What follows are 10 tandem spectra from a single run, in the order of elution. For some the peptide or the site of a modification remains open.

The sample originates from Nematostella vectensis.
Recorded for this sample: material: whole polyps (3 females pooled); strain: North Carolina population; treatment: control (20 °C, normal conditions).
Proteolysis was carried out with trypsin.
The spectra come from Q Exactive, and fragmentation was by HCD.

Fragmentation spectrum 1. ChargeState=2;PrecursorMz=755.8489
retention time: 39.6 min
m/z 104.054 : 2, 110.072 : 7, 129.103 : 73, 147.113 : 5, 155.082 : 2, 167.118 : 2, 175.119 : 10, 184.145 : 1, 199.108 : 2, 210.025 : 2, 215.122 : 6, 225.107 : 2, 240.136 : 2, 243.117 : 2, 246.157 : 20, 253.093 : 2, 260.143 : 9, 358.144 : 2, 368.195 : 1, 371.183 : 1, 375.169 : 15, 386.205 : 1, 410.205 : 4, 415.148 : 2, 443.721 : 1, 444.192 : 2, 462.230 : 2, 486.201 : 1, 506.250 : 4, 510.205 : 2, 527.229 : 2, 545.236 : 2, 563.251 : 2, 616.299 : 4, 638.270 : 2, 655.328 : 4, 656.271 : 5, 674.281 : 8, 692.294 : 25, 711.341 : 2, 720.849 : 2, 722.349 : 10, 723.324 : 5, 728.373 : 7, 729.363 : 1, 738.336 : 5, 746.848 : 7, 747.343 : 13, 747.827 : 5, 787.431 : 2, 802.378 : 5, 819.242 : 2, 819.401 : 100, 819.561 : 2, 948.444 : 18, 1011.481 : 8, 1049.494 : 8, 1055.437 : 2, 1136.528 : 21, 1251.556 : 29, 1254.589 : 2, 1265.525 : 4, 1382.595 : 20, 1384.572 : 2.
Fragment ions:
y7	819.401
y11	1251.556
b6	692.294
y10	1136.528
y2	246.157
y12	1382.595
y8	948.444
b3	375.169
precursor-H2O(2+) isotope	747.343
y6	722.349
y1	175.119
b2	260.143
y9	1049.494
b6-H2O	674.281
precursor-H2O(2+)	746.848
y7-NH3	802.378
y7(2+)	410.205
imm(M)	104.054
b4-H2O	444.192
y4	462.230
b3-NH3	358.144
b5-H2O	545.236
b2-NH3	243.117
b5	563.251
Proposed sequence: KMDSTEPPYSEAR 99%
Precursor error: +4.2 ppm
Backbone bonds with an ion: 10 of 12
Precursor neutral mass: 1509.683 Da

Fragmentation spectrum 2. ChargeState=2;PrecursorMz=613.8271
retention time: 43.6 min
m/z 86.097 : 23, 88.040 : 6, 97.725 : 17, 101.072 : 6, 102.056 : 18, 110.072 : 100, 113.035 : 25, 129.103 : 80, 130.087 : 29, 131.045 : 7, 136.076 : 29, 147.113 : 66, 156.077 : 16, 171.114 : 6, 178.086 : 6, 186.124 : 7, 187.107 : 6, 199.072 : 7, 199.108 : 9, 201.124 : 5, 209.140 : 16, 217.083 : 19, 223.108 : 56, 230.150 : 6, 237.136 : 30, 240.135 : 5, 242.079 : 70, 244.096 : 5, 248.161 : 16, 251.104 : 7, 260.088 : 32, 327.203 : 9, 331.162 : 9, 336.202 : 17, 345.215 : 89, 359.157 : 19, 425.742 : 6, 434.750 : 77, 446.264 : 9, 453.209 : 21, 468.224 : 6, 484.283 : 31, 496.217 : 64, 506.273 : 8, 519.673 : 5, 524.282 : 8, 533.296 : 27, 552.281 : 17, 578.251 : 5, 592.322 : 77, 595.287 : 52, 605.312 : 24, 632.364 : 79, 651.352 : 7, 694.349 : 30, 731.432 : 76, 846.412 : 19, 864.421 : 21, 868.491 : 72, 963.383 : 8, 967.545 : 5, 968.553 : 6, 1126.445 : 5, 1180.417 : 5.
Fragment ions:
imm(H)	110.072
y3	345.215
y1-H2O	129.103
y6	632.364
y8(2+)	434.750
y7	731.432
y8	868.491
b2-H2O	242.079
y1	147.113
b4	496.217
b5	595.287
b2	260.088
y9(2+)	484.283
VH internal	237.136
b6	694.349
y1-NH3	130.087
y5	533.296
precursor-NH3(2+)	605.312
b8-H2O	864.421
b3	359.157
imm(E)	102.056
VHV internal	336.202
VH-CO internal	209.140
y2	248.161
y3-H2O	327.203
a3	331.162
y4	446.264
TP internal	199.108
b1	131.045
TP-CO internal	171.114
a4	468.224
y2-H2O	230.150
y8-H2O(2+)	425.742
VS internal	187.107
Proposed sequence: [+43.0058]-SEVHVVSTPTK 90%
Precursor error: +7.6 ppm
Backbone bonds with an ion: 10 of 10
Source protein: Vitellogenin (NEMVEDRAFT_v1g205229, A7S177)
Precursor neutral mass: 1225.640 Da

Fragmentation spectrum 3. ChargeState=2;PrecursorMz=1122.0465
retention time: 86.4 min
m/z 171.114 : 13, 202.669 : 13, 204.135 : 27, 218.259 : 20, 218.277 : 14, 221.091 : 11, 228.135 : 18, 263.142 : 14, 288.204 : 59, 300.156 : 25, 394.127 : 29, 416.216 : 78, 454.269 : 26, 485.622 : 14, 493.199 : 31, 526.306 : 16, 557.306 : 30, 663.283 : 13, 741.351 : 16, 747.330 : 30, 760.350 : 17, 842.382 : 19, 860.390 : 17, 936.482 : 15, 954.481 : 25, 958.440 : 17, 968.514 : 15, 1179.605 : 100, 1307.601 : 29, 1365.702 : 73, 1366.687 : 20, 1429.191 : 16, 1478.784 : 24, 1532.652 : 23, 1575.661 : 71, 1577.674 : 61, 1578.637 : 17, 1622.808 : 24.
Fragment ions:
y11	1179.605
y4	416.216
y12	1365.702
b4	493.199
b3	394.127
y2	204.135
y13	1478.784
y15	1622.808
VQ internal	228.135
b8-H2O	860.390
y5-H2O	526.306
y9	968.514
YV internal	263.142
Proposed sequence: DDYVQGSIWPNPQAQKPDGK 90%
Precursor error: +5.8 ppm
Backbone bonds with an ion: 9 of 19
Source protein: Beta-hexosaminidase (NEMVEDRAFT_v1g237718, A7RET7)
Precursor neutral mass: 2242.078 Da

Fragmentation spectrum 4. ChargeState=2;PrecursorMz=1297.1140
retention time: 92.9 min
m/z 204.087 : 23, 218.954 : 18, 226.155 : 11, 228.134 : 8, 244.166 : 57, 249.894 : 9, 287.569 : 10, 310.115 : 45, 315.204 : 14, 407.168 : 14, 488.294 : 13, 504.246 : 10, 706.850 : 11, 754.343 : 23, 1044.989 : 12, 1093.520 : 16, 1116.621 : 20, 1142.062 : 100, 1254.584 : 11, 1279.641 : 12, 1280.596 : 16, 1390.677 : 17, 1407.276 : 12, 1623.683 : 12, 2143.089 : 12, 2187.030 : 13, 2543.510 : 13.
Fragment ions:
y22(2+)	1142.062
y2	244.166
b3	310.115
y11	1116.621
y21(2+)	1093.520
y3	315.204
b4	407.168
y20(2+)	1044.989
b15	1623.683
y2-H2O	226.155
PPPPD internal	504.246
Proposed sequence: DGHPPPPDTTNTMDFPSIGNSVAPK isolated at M+1 90%
Backbone bonds with an ion: 7 of 24
Source protein: K Homology domain-containing protein (NEMVEDRAFT_v1g211503, A7SFJ6)
Precursor neutral mass: 2592.213 Da (M+1 peak)

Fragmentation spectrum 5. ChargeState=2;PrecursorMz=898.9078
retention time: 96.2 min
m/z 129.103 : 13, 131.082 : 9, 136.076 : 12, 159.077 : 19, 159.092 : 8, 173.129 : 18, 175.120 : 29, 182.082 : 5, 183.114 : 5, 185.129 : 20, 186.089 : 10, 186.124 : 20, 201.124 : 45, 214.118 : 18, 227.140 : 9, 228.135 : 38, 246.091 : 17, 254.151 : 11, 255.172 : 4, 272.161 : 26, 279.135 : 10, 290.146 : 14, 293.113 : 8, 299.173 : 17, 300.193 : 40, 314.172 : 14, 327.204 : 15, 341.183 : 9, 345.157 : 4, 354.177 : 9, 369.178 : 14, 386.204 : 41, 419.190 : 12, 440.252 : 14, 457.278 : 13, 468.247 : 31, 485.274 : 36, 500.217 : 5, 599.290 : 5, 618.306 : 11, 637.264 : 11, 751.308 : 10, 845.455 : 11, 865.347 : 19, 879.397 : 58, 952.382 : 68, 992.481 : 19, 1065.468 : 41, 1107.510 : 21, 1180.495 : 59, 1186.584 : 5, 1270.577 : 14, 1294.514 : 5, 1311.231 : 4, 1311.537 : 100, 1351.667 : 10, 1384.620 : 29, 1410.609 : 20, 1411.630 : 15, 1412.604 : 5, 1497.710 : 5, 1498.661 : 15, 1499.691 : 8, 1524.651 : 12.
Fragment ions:
y11	1311.537
y8	952.382
y10	1180.495
LS internal	201.124
b4	386.204
y9	1065.468
LN internal	228.135
b5	485.274
b5-NH3	468.247
y1	175.120
b3	272.161
AL internal	185.129
y12	1410.609
NV-CO internal	186.124
b2	159.077
y7	865.347
NV internal	214.118
LS-CO internal	173.129
ALN internal	299.173
LNV internal	327.204
y2	290.146
b4-NH3	369.178
a5	457.278
y3	419.190
y13	1524.651
b3-H2O	254.151
y5	637.264
y6	751.308
a2	131.082
b6-NH3	599.290
y11-NH3	1294.514
LS-H2O internal	183.114
Proposed sequence: SALNVMDLSNNSMEDR isolated at M+1 99%
Backbone bonds with an ion: 13 of 15
Source protein: Uncharacterized protein (NEMVEDRAFT_v1g81245, A7RHG5)
Precursor neutral mass: 1795.801 Da (M+1 peak)

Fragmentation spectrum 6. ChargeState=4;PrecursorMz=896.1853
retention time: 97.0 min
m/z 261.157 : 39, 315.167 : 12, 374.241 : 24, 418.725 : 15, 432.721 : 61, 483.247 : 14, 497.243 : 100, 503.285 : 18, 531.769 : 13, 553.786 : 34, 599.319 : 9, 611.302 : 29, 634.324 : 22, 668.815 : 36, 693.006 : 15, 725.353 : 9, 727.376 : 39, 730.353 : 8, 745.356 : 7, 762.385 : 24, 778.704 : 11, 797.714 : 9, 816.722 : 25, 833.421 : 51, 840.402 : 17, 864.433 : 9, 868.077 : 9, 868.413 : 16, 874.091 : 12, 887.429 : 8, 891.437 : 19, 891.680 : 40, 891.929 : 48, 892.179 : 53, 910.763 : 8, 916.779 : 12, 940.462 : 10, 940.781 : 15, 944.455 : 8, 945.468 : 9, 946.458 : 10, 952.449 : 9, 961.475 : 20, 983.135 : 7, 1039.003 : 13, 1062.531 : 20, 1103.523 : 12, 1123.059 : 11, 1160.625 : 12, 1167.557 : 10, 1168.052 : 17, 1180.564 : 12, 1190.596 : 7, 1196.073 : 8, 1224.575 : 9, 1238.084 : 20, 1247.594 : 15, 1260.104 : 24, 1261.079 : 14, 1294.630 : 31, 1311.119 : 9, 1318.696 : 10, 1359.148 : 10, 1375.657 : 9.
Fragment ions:
b8(2+)	497.243
b7(2+)	432.721
precursor-NH3(4+) 2nd isotope	892.179
y7	833.421
precursor-NH3(4+) isotope	891.929
precursor-NH3(4+)	891.680
b6	727.376
y2	261.157
b11(2+)	668.815
b9(2+)	553.786
y23(2+)	1294.630
b10(2+)	611.302
b21(3+)	816.722
y3	374.241
b22(2+)	1260.104
y6	762.385
y5	634.324
y22(2+)	1238.084
y9	1062.531
y8	961.475
precursor-H2O(4+)	891.437
y4	503.285
b22(3+)	840.402
b19(2+) isotope	1168.052
y12	1247.594
b17(3+)	693.006
y9(2+)	531.769
b17(2+)	1039.003
y21(2+)	1180.564
b24(3+)	916.779
b23(3+)	874.091
b18(2+)	1103.523
b19(3+)	778.704
y20(2+)	1123.059
b25(3+)	940.462
b19(2+)	1167.557
y24(2+)	1359.148
b21(2+)	1224.575
b12(2+)	725.353
b7	864.433
b20(3+)	797.714
y13	1375.657
b20(2+)	1196.073
y8-NH3	944.455
y6-NH3	745.356
b26(3+)	983.135
y11	1190.596
Proposed sequence: ARQELEHELDDLNERLDEQGGATQAQMELNK isolated at M+1 99%
Backbone bonds with an ion: 20 of 30
Source protein: Myosin motor domain-containing protein (NEMVEDRAFT_v1g60683, A7RUF8)
Precursor neutral mass: 3580.712 Da (M+1 peak)

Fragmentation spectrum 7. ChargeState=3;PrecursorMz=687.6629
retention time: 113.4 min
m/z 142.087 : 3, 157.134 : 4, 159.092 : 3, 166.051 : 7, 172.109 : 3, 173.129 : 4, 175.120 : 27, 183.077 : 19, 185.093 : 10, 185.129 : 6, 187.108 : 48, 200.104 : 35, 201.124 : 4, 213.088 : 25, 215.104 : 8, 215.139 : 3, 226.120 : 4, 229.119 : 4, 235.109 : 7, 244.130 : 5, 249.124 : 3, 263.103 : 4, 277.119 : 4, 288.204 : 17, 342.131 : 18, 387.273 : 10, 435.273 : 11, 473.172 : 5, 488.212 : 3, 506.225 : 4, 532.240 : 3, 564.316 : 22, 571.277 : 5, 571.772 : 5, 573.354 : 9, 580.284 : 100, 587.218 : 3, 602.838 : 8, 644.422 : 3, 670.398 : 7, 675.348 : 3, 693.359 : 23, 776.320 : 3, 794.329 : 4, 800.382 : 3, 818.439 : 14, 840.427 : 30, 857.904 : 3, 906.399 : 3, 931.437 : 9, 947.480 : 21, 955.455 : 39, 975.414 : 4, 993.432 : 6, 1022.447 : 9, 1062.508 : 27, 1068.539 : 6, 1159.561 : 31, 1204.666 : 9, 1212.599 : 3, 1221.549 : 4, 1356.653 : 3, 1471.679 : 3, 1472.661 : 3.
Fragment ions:
y7	955.455
b2	200.104
y6	840.427
y1	175.120
y5	693.359
y4	564.316
b2-NH3	183.077
y2	288.204
y3	435.273
y16(2+)	931.437
y8	1068.539
b10	993.432
b10-H2O	975.414
FDKD internal	506.225
b12	1221.549
y10	1212.599
y14(2+)	800.382
y12	1356.653
y13	1471.679
b10-H2O(2+)	488.212
a2	172.109
y15(2+)	857.904
b9	906.399
y5-H2O	675.348
Proposed sequence: AQFDKDGSGSLDFEEFLR 99%
Precursor error: +8.8 ppm
Backbone bonds with an ion: 15 of 17
Source protein: EF-hand domain-containing protein (NEMVEDRAFT_v1g131227, A7STK5)
Precursor neutral mass: 2059.967 Da

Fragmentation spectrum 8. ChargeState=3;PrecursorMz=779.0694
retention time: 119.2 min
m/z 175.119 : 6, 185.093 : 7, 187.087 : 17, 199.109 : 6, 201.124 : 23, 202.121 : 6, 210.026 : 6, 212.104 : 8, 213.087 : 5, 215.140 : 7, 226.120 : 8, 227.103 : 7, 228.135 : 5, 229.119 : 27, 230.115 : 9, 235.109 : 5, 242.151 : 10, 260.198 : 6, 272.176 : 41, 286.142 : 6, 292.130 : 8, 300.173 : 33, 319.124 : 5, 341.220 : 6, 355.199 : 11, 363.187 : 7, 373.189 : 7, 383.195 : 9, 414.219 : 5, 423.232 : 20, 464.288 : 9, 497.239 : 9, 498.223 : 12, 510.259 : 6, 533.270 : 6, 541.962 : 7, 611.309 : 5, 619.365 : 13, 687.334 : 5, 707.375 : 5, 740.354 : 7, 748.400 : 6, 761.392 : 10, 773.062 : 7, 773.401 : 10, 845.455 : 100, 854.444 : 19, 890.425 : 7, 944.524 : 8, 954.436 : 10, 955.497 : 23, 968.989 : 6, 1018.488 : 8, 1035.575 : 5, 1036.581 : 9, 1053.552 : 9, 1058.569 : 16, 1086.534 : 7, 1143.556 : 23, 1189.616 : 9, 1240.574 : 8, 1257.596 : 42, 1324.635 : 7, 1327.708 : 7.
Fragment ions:
y7	845.455
y2	272.176
LD internal	229.119
LD-CO internal	201.124
y7(2+)	423.232
y14(2+)	854.444
y9	1058.569
y5	619.365
b5-NH3	498.223
precursor-NH3(3+)	773.401
b2	230.115
y18(2+)	1053.552
y10	1189.616
b5-H2O	497.239
b4-NH3	383.195
b2-H2O	212.104
y8	944.524
b9	1018.488
PE internal	227.103
b7-NH3	740.354
precursor-H2O(3+)	773.062
a2	202.121
PE-CO internal	199.109
GLD internal	286.142
y6	748.400
y1	175.119
b6-NH3	611.309
b12-H2O(2+)	687.334
b2-NH3	213.087
SF internal	235.109
y12-H2O(2+)	707.375
y7-H2O(2+)	414.219
Proposed sequence: QTGLDLEFNKMNVPESFLPR 99%
Precursor error: +7.9 ppm
Backbone bonds with an ion: 11 of 19
Source protein: Vitellogenin (NEMVEDRAFT_v1g205229, A7S177)
Precursor neutral mass: 2334.186 Da

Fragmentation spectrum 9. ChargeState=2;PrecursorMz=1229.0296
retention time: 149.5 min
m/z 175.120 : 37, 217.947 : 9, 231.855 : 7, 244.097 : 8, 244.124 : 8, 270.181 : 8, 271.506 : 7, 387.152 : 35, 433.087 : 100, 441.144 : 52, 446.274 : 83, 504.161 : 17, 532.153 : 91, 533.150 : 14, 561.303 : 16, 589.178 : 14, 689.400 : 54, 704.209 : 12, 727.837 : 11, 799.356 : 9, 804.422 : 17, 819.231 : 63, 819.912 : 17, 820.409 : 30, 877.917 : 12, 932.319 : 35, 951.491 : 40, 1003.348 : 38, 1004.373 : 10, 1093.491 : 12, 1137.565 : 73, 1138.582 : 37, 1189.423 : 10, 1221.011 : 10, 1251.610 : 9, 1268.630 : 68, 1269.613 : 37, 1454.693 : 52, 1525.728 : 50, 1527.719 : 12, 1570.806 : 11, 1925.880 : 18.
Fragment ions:
b3	433.087
b4	532.153
y4	446.274
y9	1137.565
y10	1268.630
b7	819.231
y6	689.400
y11	1454.693
y12	1525.728
y8	951.491
b9	1003.348
y1	175.120
VGDD internal	387.152
b8	932.319
y13(2+) isotope	820.409
y16	1925.880
a4	504.161
y13(2+)	819.912
y7	804.422
y5	561.303
b5	589.178
b6	704.209
y11(2+)	727.837
b10	1189.423
Proposed sequence: C[+39.9949]EC[+57.0215]VGDDIAWMWFDKDGTLR 75%
Precursor neutral mass: 2456.045 Da

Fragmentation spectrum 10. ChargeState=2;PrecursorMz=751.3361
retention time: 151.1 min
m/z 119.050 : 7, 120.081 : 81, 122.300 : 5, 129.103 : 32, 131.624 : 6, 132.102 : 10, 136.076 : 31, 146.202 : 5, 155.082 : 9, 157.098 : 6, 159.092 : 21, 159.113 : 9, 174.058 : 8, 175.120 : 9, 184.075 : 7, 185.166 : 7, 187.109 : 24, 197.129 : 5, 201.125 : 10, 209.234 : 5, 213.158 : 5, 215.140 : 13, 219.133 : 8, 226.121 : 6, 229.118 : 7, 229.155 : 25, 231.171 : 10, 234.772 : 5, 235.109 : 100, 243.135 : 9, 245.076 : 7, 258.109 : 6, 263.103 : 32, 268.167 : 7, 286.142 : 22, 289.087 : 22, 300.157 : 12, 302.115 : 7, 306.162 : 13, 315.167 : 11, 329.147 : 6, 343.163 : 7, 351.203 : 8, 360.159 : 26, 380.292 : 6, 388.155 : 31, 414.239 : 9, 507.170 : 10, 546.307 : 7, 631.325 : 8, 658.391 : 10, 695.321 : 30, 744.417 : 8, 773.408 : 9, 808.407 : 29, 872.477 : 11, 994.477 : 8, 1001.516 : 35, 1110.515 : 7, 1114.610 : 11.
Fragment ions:
a2	235.109
imm(F)	120.081
b2	263.103
y5	695.321
y6	808.407
imm(W)	159.092
y2	306.162
b4	507.170
y1	175.120
y7	994.477
y5-CH4SO	631.325
Proposed sequence: DFEDWLLM[+15.9949]EMR isolated at M+1 90%; else DFEDWLLMEM[+15.9949]R isolated at M+1 10%
Too few site-determining ions to place the modification firmly.
Backbone bonds with an ion: 6 of 10
Precursor neutral mass: 1500.658 Da (M+1 peak)